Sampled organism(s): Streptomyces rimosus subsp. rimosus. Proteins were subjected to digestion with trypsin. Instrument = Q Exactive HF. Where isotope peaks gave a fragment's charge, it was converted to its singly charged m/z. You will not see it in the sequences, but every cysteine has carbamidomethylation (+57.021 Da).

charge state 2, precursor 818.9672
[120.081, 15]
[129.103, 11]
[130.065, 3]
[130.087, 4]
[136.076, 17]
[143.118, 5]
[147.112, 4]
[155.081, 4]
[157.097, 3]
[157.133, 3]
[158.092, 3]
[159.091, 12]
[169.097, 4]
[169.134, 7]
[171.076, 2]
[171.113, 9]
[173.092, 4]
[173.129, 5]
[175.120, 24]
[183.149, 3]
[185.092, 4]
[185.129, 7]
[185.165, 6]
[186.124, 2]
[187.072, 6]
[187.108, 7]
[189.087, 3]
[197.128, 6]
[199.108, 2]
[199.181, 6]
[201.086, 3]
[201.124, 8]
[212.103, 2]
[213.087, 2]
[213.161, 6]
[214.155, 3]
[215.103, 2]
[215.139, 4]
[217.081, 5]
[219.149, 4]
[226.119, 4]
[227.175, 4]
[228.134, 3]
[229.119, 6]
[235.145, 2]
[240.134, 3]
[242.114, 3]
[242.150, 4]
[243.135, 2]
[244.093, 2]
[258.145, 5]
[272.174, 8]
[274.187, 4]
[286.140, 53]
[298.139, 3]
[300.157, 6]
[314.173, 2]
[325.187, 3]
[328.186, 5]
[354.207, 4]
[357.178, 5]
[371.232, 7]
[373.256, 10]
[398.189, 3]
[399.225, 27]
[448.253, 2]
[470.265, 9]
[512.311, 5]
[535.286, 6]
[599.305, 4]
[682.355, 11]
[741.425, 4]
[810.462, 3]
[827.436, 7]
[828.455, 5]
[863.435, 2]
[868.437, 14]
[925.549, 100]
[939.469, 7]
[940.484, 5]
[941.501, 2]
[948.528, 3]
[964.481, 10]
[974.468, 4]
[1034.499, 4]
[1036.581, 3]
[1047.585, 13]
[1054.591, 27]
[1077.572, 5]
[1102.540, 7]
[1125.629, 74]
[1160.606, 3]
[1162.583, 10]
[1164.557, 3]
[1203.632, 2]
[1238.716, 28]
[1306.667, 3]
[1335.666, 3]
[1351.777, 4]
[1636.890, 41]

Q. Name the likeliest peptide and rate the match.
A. ADVLIAEPQVLDVVR, probability 99%

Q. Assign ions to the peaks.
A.
175.120,y1
274.187,y2
373.256,y3
925.549,y8
1054.591,y9
1125.629,y10
1238.716,y11
187.072,b2
286.140,b3
399.225,b4
512.311,b5
1036.581,b10
158.092,y1-17
258.145,a3
371.232,a4
810.462,prec-17^2
157.133,internal-IA-28
173.092,internal-AE-28
185.129,internal-IA
185.165,internal-VL-28
187.108,internal-DV-28
199.181,internal-LI-28
201.086,internal-AE
201.124,internal-LD-28
213.161,internal-VL
215.103,internal-DV
226.119,internal-PQ
227.175,internal-LI
228.134,internal-QV
229.119,internal-LD
298.139,internal-AEP
314.173,internal-IAE
325.187,internal-PQV
328.186,internal-DVL

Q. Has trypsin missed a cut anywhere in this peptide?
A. Missed cleavages: none.

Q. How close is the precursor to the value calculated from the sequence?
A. By calculation the m/z is 818.9671, which means an error of +0.2 ppm.

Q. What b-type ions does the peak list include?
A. b2, b3, b4, b5 and b10.

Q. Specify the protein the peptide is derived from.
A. uroporphyrinogen-III C-methyltransferase (nasF, A0ABY3Z3L2), residues 38 to 52.